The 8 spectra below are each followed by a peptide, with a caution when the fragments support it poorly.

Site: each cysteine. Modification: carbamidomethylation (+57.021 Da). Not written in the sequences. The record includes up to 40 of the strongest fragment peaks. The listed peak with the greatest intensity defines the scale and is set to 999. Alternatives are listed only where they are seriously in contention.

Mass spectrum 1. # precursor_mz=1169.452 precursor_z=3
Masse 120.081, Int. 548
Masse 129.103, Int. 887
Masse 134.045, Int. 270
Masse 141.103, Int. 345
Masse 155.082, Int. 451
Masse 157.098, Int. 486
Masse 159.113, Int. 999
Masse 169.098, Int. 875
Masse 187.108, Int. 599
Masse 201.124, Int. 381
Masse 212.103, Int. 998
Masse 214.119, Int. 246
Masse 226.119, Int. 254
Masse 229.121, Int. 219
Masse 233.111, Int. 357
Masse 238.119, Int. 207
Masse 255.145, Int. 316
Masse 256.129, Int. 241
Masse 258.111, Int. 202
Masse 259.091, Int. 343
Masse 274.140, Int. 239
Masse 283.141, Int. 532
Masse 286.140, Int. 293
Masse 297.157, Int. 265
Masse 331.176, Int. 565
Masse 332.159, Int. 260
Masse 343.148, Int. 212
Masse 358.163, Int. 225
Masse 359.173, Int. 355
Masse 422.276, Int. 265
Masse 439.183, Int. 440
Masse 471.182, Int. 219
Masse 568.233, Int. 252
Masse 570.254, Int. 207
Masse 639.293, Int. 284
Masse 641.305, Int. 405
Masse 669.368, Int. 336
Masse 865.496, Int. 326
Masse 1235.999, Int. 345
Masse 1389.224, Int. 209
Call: SVSSTSGMLSPPEDEGEYDDLS(+79.97)DDDMEDFKK at M+1
Chance of being right: 35%
Not ruled out: SVSSTSGMLS(+79.97)PPEDEGEYDDLSDDDMEDFKK at M+1 (prob. 20%); something unlisted (prob. 45%)
Same sequence; the site is what is uncertain.
Neutral mass: 3505.334 Da (M+1 peak)
Interpreted peaks for the leading candidate:
Masse 120.081, Int. 548 <imm(F)>
Masse 129.103, Int. 887 <y1-H2O>
Masse 134.045, Int. 270 <n/a>
Masse 141.103, Int. 345 <n/a>
Masse 155.082, Int. 451 <n/a>
Masse 157.098, Int. 486 <n/a>
Masse 159.113, Int. 999 <a2>
Masse 169.098, Int. 875 <b2-H2O>
Masse 187.108, Int. 599 <b2>
Masse 201.124, Int. 381 <n/a>
Masse 212.103, Int. 998 <n/a>
Masse 214.119, Int. 246 <n/a>
Masse 226.119, Int. 254 <n/a>
Masse 229.121, Int. 219 <n/a>
Masse 233.111, Int. 357 <n/a>
Masse 238.119, Int. 207 <n/a>
Masse 255.145, Int. 316 <n/a>
Masse 256.129, Int. 241 <b3-H2O>
Masse 258.111, Int. 202 <n/a>
Masse 259.091, Int. 343 <n/a>
Masse 274.140, Int. 239 <b3>
Masse 283.141, Int. 532 <n/a>
Masse 286.140, Int. 293 <n/a>
Masse 297.157, Int. 265 <n/a>
Masse 331.176, Int. 565 <n/a>
Masse 332.159, Int. 260 <n/a>
Masse 343.148, Int. 212 <n/a>
Masse 358.163, Int. 225 <n/a>
Masse 359.173, Int. 355 <n/a>
Masse 422.276, Int. 265 <y3>
Masse 439.183, Int. 440 <internal-PPED>
Masse 471.182, Int. 219 <n/a>
Masse 568.233, Int. 252 <n/a>
Masse 570.254, Int. 207 <n/a>
Masse 639.293, Int. 284 <n/a>
Masse 641.305, Int. 405 <n/a>
Masse 669.368, Int. 336 <n/a>
Masse 865.496, Int. 326 <n/a>
Masse 1235.999, Int. 345 <y21-H3PO4++>
Masse 1389.224, Int. 209 <n/a>

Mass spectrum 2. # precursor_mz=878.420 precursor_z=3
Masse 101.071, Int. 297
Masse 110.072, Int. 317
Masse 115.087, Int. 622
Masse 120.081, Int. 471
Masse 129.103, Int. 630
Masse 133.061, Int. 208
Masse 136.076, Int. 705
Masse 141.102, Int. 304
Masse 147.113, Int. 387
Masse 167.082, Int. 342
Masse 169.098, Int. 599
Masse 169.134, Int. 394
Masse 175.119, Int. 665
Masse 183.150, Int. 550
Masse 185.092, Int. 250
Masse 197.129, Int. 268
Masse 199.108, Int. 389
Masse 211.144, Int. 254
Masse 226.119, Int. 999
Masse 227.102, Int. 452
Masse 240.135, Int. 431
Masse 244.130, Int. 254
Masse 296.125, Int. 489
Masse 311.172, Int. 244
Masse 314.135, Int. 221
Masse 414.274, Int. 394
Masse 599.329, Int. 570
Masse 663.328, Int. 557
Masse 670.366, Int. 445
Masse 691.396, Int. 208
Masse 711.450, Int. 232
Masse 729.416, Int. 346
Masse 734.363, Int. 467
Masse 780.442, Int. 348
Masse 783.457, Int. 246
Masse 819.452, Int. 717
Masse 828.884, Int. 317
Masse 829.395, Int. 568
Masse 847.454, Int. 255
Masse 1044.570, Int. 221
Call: S(+79.97)VPSEPSTPVAASNPAAAAIAGVM(+15.99)ANR at M+1
Chance of being right: 35%
Not ruled out: SVPSEPST(+79.97)PVAASNPAAAAIAGVM(+15.99)ANR at M+1 (prob. 5%); SVPSEPSTPVAAS(+79.97)NPAAAAIAGVM(+15.99)ANR at M+1 (prob. 5%); SVPSEPS(+79.97)TPVAASNPAAAAIAGVM(+15.99)ANR at M+1 (prob. 5%); something unlisted (prob. 50%)
Same sequence; the site is what is uncertain.
Neutral mass: 2632.238 Da (M+1 peak)
Interpreted peaks for the leading candidate:
Masse 101.071, Int. 297 <n/a>
Masse 110.072, Int. 317 <n/a>
Masse 115.087, Int. 622 <n/a>
Masse 120.081, Int. 471 <n/a>
Masse 129.103, Int. 630 <n/a>
Masse 133.061, Int. 208 <n/a>
Masse 136.076, Int. 705 <n/a>
Masse 141.102, Int. 304 <n/a>
Masse 147.113, Int. 387 <n/a>
Masse 167.082, Int. 342 <n/a>
Masse 169.098, Int. 599 <b2-H3PO4>
Masse 169.134, Int. 394 <n/a>
Masse 175.119, Int. 665 <y1>
Masse 183.150, Int. 550 <n/a>
Masse 185.092, Int. 250 <n/a>
Masse 197.129, Int. 268 <n/a>
Masse 199.108, Int. 389 <n/a>
Masse 211.144, Int. 254 <n/a>
Masse 226.119, Int. 999 <n/a>
Masse 227.102, Int. 452 <n/a>
Masse 240.135, Int. 431 <n/a>
Masse 244.130, Int. 254 <n/a>
Masse 296.125, Int. 489 <n/a>
Masse 311.172, Int. 244 <n/a>
Masse 314.135, Int. 221 <n/a>
Masse 414.274, Int. 394 <n/a>
Masse 599.329, Int. 570 <y6-CH4SO>
Masse 663.328, Int. 557 <y6>
Masse 670.366, Int. 445 <y7-CH4SO>
Masse 691.396, Int. 208 <n/a>
Masse 711.450, Int. 232 <n/a>
Masse 729.416, Int. 346 <n/a>
Masse 734.363, Int. 467 <y7>
Masse 780.442, Int. 348 <n/a>
Masse 783.457, Int. 246 <n/a>
Masse 819.452, Int. 717 <n/a>
Masse 828.884, Int. 317 <n/a>
Masse 829.395, Int. 568 <n/a>
Masse 847.454, Int. 255 <y8>
Masse 1044.570, Int. 221 <n/a>

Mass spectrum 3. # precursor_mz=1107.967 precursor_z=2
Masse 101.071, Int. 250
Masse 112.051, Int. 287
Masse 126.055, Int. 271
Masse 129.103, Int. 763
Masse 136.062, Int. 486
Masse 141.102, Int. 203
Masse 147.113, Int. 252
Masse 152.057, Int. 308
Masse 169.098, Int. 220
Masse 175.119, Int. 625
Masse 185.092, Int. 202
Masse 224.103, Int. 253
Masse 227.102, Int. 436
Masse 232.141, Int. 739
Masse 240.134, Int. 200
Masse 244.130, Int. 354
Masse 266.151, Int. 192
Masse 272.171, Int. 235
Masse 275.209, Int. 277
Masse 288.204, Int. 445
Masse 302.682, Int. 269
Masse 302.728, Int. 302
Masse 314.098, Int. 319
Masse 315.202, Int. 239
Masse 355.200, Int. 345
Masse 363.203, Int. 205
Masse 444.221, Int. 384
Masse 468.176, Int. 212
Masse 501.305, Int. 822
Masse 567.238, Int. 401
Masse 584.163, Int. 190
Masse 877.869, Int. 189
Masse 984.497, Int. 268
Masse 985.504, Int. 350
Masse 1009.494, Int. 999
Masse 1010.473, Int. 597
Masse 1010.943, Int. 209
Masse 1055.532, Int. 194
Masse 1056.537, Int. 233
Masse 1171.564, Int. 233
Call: PPPAPES(+79.97)DDDEEGIEIPDGR
Chance of being right: 75%
Not ruled out: something unlisted (prob. 25%)
Neutral mass: 2213.919 Da
Interpreted peaks:
Masse 101.071, Int. 250 <n/a>
Masse 112.051, Int. 287 <n/a>
Masse 126.055, Int. 271 <n/a>
Masse 129.103, Int. 763 <n/a>
Masse 136.062, Int. 486 <n/a>
Masse 141.102, Int. 203 <n/a>
Masse 147.113, Int. 252 <n/a>
Masse 152.057, Int. 308 <n/a>
Masse 169.098, Int. 220 <n/a>
Masse 175.119, Int. 625 <y1>
Masse 185.092, Int. 202 <n/a>
Masse 224.103, Int. 253 <n/a>
Masse 227.102, Int. 436 <n/a>
Masse 232.141, Int. 739 <y2>
Masse 240.134, Int. 200 <n/a>
Masse 244.130, Int. 354 <n/a>
Masse 266.151, Int. 192 <n/a>
Masse 272.171, Int. 235 <n/a>
Masse 275.209, Int. 277 <n/a>
Masse 288.204, Int. 445 <n/a>
Masse 302.682, Int. 269 <n/a>
Masse 302.728, Int. 302 <n/a>
Masse 314.098, Int. 319 <n/a>
Masse 315.202, Int. 239 <n/a>
Masse 355.200, Int. 345 <n/a>
Masse 363.203, Int. 205 <b4>
Masse 444.221, Int. 384 <y4>
Masse 468.176, Int. 212 <n/a>
Masse 501.305, Int. 822 <n/a>
Masse 567.238, Int. 401 <n/a>
Masse 584.163, Int. 190 <n/a>
Masse 877.869, Int. 189 <y16-H3PO4++>
Masse 984.497, Int. 268 <n/a>
Masse 985.504, Int. 350 <y9>
Masse 1009.494, Int. 999 <n/a>
Masse 1010.473, Int. 597 <n/a>
Masse 1010.943, Int. 209 <n/a>
Masse 1055.532, Int. 194 <n/a>
Masse 1056.537, Int. 233 <n/a>
Masse 1171.564, Int. 233 <n/a>

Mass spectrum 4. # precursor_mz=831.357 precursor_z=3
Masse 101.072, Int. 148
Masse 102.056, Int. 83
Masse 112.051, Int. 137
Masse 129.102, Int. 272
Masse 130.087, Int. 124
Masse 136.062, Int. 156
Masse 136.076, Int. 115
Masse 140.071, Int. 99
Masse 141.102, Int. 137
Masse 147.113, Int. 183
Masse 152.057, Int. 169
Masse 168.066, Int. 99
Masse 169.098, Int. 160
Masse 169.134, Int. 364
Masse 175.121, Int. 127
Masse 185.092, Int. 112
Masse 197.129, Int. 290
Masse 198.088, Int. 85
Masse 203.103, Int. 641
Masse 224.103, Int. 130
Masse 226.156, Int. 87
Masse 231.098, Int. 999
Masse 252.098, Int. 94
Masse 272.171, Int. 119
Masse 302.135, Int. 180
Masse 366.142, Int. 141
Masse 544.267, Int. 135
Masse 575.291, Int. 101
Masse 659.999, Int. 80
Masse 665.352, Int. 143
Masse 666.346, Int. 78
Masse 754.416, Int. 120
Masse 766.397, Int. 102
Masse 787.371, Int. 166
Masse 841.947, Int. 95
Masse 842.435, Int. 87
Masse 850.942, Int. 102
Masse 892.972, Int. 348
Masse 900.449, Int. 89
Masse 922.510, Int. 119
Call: TEAPVLS(+79.97)ASQS(+79.97)KSS(+79.97)LTSGSSSIK
Chance of being right: 10%
Not ruled out: TEAPVLSAS(+79.97)QS(+79.97)KSS(+79.97)LTSGSSSIK (prob. 10%); TEAPVLS(+79.97)ASQS(+79.97)KS(+79.97)SLTSGSSSIK (prob. 10%); TEAPVLS(+79.97)AS(+79.97)QSKSS(+79.97)LTSGSSSIK (prob. 10%); something unlisted (prob. 60%)
Same sequence; the site is what is uncertain.
Neutral mass: 2491.049 Da
Interpreted peaks for the leading candidate:
Masse 101.072, Int. 148 <imm(Q)>
Masse 102.056, Int. 83 <imm(E)>
Masse 112.051, Int. 137 <n/a>
Masse 129.102, Int. 272 <y1-H2O>
Masse 130.087, Int. 124 <y1-NH3>
Masse 136.062, Int. 156 <n/a>
Masse 136.076, Int. 115 <n/a>
Masse 140.071, Int. 99 <n/a>
Masse 141.102, Int. 137 <n/a>
Masse 147.113, Int. 183 <y1>
Masse 152.057, Int. 169 <n/a>
Masse 168.066, Int. 99 <n/a>
Masse 169.098, Int. 160 <n/a>
Masse 169.134, Int. 364 <n/a>
Masse 175.121, Int. 127 <n/a>
Masse 185.092, Int. 112 <n/a>
Masse 197.129, Int. 290 <n/a>
Masse 198.088, Int. 85 <n/a>
Masse 203.103, Int. 641 <a2>
Masse 224.103, Int. 130 <n/a>
Masse 226.156, Int. 87 <n/a>
Masse 231.098, Int. 999 <b2>
Masse 252.098, Int. 94 <n/a>
Masse 272.171, Int. 119 <n/a>
Masse 302.135, Int. 180 <b3>
Masse 366.142, Int. 141 <n/a>
Masse 544.267, Int. 135 <n/a>
Masse 575.291, Int. 101 <n/a>
Masse 659.999, Int. 80 <n/a>
Masse 665.352, Int. 143 <y7>
Masse 666.346, Int. 78 <n/a>
Masse 754.416, Int. 120 <n/a>
Masse 766.397, Int. 102 <y8>
Masse 787.371, Int. 166 <n/a>
Masse 841.947, Int. 95 <n/a>
Masse 842.435, Int. 87 <n/a>
Masse 850.942, Int. 102 <n/a>
Masse 892.972, Int. 348 <n/a>
Masse 900.449, Int. 89 <n/a>
Masse 922.510, Int. 119 <n/a>

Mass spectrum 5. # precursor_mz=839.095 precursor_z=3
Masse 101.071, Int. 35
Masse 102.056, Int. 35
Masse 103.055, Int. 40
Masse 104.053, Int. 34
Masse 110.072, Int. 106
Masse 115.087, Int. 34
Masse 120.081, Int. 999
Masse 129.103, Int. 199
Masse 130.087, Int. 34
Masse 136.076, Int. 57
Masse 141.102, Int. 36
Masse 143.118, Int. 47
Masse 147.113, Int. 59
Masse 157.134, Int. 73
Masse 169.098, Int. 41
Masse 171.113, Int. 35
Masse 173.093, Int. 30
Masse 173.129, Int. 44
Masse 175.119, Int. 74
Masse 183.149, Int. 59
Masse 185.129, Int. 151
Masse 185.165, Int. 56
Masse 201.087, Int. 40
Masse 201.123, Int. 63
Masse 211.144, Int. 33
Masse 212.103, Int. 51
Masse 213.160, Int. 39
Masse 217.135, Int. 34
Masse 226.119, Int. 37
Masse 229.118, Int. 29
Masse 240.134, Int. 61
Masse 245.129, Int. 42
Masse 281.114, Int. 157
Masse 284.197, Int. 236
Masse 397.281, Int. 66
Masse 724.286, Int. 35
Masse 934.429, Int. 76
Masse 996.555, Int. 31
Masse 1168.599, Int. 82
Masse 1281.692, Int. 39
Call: FKPLPDQVSPNPFLPLSAGCDSK at M+1
Chance of being right: 40%
Not ruled out: something unlisted (prob. 60%)
Neutral mass: 2514.263 Da (M+1 peak)
Interpreted peaks:
Masse 101.071, Int. 35 <imm(Q)>
Masse 102.056, Int. 35 <n/a>
Masse 103.055, Int. 40 <n/a>
Masse 104.053, Int. 34 <n/a>
Masse 110.072, Int. 106 <n/a>
Masse 115.087, Int. 34 <n/a>
Masse 120.081, Int. 999 <imm(F)>
Masse 129.103, Int. 199 <y1-H2O>
Masse 130.087, Int. 34 <y1-NH3>
Masse 136.076, Int. 57 <n/a>
Masse 141.102, Int. 36 <n/a>
Masse 143.118, Int. 47 <n/a>
Masse 147.113, Int. 59 <y1>
Masse 157.134, Int. 73 <n/a>
Masse 169.098, Int. 41 <n/a>
Masse 171.113, Int. 35 <n/a>
Masse 173.093, Int. 30 <n/a>
Masse 173.129, Int. 44 <n/a>
Masse 175.119, Int. 74 <n/a>
Masse 183.149, Int. 59 <n/a>
Masse 185.129, Int. 151 <n/a>
Masse 185.165, Int. 56 <n/a>
Masse 201.087, Int. 40 <n/a>
Masse 201.123, Int. 63 <n/a>
Masse 211.144, Int. 33 <n/a>
Masse 212.103, Int. 51 <n/a>
Masse 213.160, Int. 39 <n/a>
Masse 217.135, Int. 34 <n/a>
Masse 226.119, Int. 37 <n/a>
Masse 229.118, Int. 29 <n/a>
Masse 240.134, Int. 61 <n/a>
Masse 245.129, Int. 42 <n/a>
Masse 281.114, Int. 157 <n/a>
Masse 284.197, Int. 236 <n/a>
Masse 397.281, Int. 66 <n/a>
Masse 724.286, Int. 35 <y7>
Masse 934.429, Int. 76 <y9>
Masse 996.555, Int. 31 <n/a>
Masse 1168.599, Int. 82 <n/a>
Masse 1281.692, Int. 39 <n/a>

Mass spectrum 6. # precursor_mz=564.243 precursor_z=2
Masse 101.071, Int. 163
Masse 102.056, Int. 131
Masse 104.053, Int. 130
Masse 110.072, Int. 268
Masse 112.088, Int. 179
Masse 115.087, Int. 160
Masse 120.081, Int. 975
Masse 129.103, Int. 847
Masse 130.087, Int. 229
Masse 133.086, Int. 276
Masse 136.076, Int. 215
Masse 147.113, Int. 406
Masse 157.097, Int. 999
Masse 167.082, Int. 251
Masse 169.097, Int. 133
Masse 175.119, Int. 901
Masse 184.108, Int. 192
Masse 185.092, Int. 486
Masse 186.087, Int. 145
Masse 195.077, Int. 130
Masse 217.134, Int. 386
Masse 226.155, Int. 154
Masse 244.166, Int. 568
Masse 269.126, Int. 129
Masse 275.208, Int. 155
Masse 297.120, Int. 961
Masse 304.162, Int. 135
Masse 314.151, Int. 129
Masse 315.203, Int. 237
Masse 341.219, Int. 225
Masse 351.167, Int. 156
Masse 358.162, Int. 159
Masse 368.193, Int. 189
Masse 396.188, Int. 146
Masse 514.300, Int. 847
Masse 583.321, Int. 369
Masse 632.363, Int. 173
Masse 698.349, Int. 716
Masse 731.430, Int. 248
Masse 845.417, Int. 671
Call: SPFDS(+79.97)PLER
Chance of being right: 99%
Modified residues: phosphorylation on S5
Neutral mass: 1126.471 Da
Stretches of unproven order: S1-P2, F3-S5, P6-L7
Interpreted peaks:
Masse 101.071, Int. 163 <n/a>
Masse 102.056, Int. 131 <imm(E)>
Masse 104.053, Int. 130 <n/a>
Masse 110.072, Int. 268 <n/a>
Masse 112.088, Int. 179 <imm(R-NH3)>
Masse 115.087, Int. 160 <n/a>
Masse 120.081, Int. 975 <imm(F)>
Masse 129.103, Int. 847 <n/a>
Masse 130.087, Int. 229 <n/a>
Masse 133.086, Int. 276 <n/a>
Masse 136.076, Int. 215 <n/a>
Masse 147.113, Int. 406 <n/a>
Masse 157.097, Int. 999 <a2>
Masse 167.082, Int. 251 <b2-H2O>
Masse 169.097, Int. 133 <n/a>
Masse 175.119, Int. 901 <y1>
Masse 184.108, Int. 192 <n/a>
Masse 185.092, Int. 486 <b2>
Masse 186.087, Int. 145 <n/a>
Masse 195.077, Int. 130 <n/a>
Masse 217.134, Int. 386 <n/a>
Masse 226.155, Int. 154 <n/a>
Masse 244.166, Int. 568 <n/a>
Masse 269.126, Int. 129 <n/a>
Masse 275.208, Int. 155 <n/a>
Masse 297.120, Int. 961 <n/a>
Masse 304.162, Int. 135 <y2>
Masse 314.151, Int. 129 <b3-H2O>
Masse 315.203, Int. 237 <n/a>
Masse 341.219, Int. 225 <n/a>
Masse 351.167, Int. 156 <n/a>
Masse 358.162, Int. 159 <n/a>
Masse 368.193, Int. 189 <n/a>
Masse 396.188, Int. 146 <n/a>
Masse 514.300, Int. 847 <y4>
Masse 583.321, Int. 369 <y5-H3PO4>
Masse 632.363, Int. 173 <n/a>
Masse 698.349, Int. 716 <y6-H3PO4>
Masse 731.430, Int. 248 <n/a>
Masse 845.417, Int. 671 <y7-H3PO4>

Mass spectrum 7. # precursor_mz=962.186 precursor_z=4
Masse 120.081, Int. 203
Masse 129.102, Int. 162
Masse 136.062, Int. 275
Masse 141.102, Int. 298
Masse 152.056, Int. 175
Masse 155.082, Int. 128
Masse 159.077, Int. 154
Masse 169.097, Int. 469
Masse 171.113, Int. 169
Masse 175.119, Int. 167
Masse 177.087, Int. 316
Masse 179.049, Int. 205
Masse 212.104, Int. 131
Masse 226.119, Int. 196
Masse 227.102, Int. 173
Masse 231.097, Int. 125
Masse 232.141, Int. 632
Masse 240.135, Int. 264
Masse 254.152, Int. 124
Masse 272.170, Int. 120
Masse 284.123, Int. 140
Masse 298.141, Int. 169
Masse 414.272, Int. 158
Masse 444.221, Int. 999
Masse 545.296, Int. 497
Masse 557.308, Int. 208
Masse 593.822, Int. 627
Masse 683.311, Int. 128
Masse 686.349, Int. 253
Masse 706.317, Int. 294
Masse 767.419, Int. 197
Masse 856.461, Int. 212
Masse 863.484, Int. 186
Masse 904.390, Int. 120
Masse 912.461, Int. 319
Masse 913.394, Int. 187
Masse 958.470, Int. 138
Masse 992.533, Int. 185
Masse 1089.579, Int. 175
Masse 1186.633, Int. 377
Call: QT(+79.97)PRLLGGASDRESVDLTNVDEDGEDDGHGGGGLLGR at M+1
Chance of being right: 30%
Not ruled out: something unlisted (prob. 70%)
Neutral mass: 3844.715 Da (M+1 peak)
Interpreted peaks:
Masse 120.081, Int. 203 <n/a>
Masse 129.102, Int. 162 <n/a>
Masse 136.062, Int. 275 <n/a>
Masse 141.102, Int. 298 <n/a>
Masse 152.056, Int. 175 <n/a>
Masse 155.082, Int. 128 <n/a>
Masse 159.077, Int. 154 <n/a>
Masse 169.097, Int. 469 <n/a>
Masse 171.113, Int. 169 <n/a>
Masse 175.119, Int. 167 <y1>
Masse 177.087, Int. 316 <n/a>
Masse 179.049, Int. 205 <n/a>
Masse 212.104, Int. 131 <b2-H3PO4>
Masse 226.119, Int. 196 <n/a>
Masse 227.102, Int. 173 <n/a>
Masse 231.097, Int. 125 <n/a>
Masse 232.141, Int. 632 <y2>
Masse 240.135, Int. 264 <n/a>
Masse 254.152, Int. 124 <n/a>
Masse 272.170, Int. 120 <n/a>
Masse 284.123, Int. 140 <n/a>
Masse 298.141, Int. 169 <n/a>
Masse 414.272, Int. 158 <n/a>
Masse 444.221, Int. 999 <n/a>
Masse 545.296, Int. 497 <n/a>
Masse 557.308, Int. 208 <n/a>
Masse 593.822, Int. 627 <n/a>
Masse 683.311, Int. 128 <n/a>
Masse 686.349, Int. 253 <n/a>
Masse 706.317, Int. 294 <y15++>
Masse 767.419, Int. 197 <n/a>
Masse 856.461, Int. 212 <n/a>
Masse 863.484, Int. 186 <n/a>
Masse 904.390, Int. 120 <n/a>
Masse 912.461, Int. 319 <n/a>
Masse 913.394, Int. 187 <n/a>
Masse 958.470, Int. 138 <n/a>
Masse 992.533, Int. 185 <n/a>
Masse 1089.579, Int. 175 <n/a>
Masse 1186.633, Int. 377 <n/a>

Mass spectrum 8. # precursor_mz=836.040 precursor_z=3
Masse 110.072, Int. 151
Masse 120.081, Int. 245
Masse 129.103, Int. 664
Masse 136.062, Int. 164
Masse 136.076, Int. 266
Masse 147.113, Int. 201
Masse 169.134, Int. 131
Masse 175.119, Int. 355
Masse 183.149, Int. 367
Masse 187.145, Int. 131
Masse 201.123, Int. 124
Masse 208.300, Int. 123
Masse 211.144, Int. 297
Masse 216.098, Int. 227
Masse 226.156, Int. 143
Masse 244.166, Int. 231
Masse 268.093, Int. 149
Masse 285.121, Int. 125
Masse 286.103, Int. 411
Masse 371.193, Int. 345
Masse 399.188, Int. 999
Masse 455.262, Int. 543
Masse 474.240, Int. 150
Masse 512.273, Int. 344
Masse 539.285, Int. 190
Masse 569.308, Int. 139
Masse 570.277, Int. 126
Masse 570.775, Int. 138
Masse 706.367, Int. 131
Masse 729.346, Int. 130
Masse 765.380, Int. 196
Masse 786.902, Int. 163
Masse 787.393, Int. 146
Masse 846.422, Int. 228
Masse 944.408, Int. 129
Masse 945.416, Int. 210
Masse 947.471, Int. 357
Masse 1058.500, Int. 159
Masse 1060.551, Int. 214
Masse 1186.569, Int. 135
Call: SGAYIRGNQIY(+79.97)MDLAEKY(+79.97)PR at M+1
Chance of being right: 55%
Not ruled out: something unlisted (prob. 45%)
Neutral mass: 2505.098 Da (M+1 peak)
Interpreted peaks:
Masse 110.072, Int. 151 <n/a>
Masse 120.081, Int. 245 <n/a>
Masse 129.103, Int. 664 <n/a>
Masse 136.062, Int. 164 <n/a>
Masse 136.076, Int. 266 <imm(Y)>
Masse 147.113, Int. 201 <n/a>
Masse 169.134, Int. 131 <n/a>
Masse 175.119, Int. 355 <y1>
Masse 183.149, Int. 367 <n/a>
Masse 187.145, Int. 131 <n/a>
Masse 201.123, Int. 124 <n/a>
Masse 208.300, Int. 123 <n/a>
Masse 211.144, Int. 297 <n/a>
Masse 216.098, Int. 227 <b3>
Masse 226.156, Int. 143 <n/a>
Masse 244.166, Int. 231 <n/a>
Masse 268.093, Int. 149 <n/a>
Masse 285.121, Int. 125 <n/a>
Masse 286.103, Int. 411 <n/a>
Masse 371.193, Int. 345 <n/a>
Masse 399.188, Int. 999 <n/a>
Masse 455.262, Int. 543 <n/a>
Masse 474.240, Int. 150 <b9++>
Masse 512.273, Int. 344 <n/a>
Masse 539.285, Int. 190 <n/a>
Masse 569.308, Int. 139 <n/a>
Masse 570.277, Int. 126 <n/a>
Masse 570.775, Int. 138 <n/a>
Masse 706.367, Int. 131 <n/a>
Masse 729.346, Int. 130 <n/a>
Masse 765.380, Int. 196 <n/a>
Masse 786.902, Int. 163 <n/a>
Masse 787.393, Int. 146 <n/a>
Masse 846.422, Int. 228 <n/a>
Masse 944.408, Int. 129 <n/a>
Masse 945.416, Int. 210 <n/a>
Masse 947.471, Int. 357 <b9>
Masse 1058.500, Int. 159 <n/a>
Masse 1060.551, Int. 214 <b10>
Masse 1186.569, Int. 135 <n/a>

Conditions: Species sampled: Neurospora crassa. Digestion enzyme: trypsin. Mass spectrometer used: Q Exactive.